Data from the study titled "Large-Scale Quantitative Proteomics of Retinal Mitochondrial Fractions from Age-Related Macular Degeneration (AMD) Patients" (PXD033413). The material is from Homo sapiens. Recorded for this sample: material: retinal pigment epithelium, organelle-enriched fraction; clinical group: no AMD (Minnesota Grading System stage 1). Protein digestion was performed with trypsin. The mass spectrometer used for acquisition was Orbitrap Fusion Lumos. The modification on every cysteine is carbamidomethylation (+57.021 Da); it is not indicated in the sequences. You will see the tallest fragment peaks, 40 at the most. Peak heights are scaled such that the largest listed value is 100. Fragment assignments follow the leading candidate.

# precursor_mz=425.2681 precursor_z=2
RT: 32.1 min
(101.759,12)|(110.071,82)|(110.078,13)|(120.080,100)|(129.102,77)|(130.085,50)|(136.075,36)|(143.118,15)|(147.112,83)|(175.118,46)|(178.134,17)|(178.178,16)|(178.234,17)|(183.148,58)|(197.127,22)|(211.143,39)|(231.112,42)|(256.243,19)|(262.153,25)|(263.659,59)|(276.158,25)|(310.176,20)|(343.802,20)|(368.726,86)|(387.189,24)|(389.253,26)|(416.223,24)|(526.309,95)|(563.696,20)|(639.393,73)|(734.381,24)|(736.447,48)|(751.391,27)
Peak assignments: 110.071 is imm H | 175.118 is y1 | 183.148 is a2 | 211.143 is b2 | 263.659 is y4^2+ | 368.726 is y6^2+ | 389.253 is y3 | 526.309 is y4 | 639.393 is y5 | 736.447 is y6
Best candidate: LPLHTLR
Conf.: more likely than not, 70%
Alternatives: LPIHTLR (less likely, 25%)
Measured neutral mass: 848.522 Da